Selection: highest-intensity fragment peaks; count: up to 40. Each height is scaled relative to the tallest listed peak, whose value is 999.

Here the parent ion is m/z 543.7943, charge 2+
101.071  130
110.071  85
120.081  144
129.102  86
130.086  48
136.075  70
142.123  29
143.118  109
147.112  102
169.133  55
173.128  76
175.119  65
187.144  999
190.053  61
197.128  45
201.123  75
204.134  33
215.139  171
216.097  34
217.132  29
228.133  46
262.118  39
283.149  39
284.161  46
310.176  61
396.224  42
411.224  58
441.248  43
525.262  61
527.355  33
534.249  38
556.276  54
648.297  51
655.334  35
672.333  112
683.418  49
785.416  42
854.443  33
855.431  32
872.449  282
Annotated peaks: imm F = 120.081, y1-H2O = 129.102, y1-NH3 = 130.086, imm Y = 136.075, y1 = 147.112, internal LS-CO = 173.128, a2 = 187.144, b2-H2O = 197.128, internal LS = 201.123, b2 = 215.139, internal NT = 216.097, internal FN = 262.118, b3-H2O = 284.161, y2 = 310.176, y3 = 411.224, y4 = 525.262, y5 = 672.333, y6 = 785.416, y7-H2O = 854.443, y7 = 872.449
First choice: TLSLFNTYK, high, 99%
Mods: none
Elemental formula: C51H79N11O15
Calculated monoisotopic mass: 1085.5757 Da
Cleavages seen: 7 of 8
Taxon: Homo sapiens
Observed mass: 1085.574 Da
Residues the ladder does not order: T1-L2

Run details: organism=Homo sapiens. Fragmentation was carried out by HCD.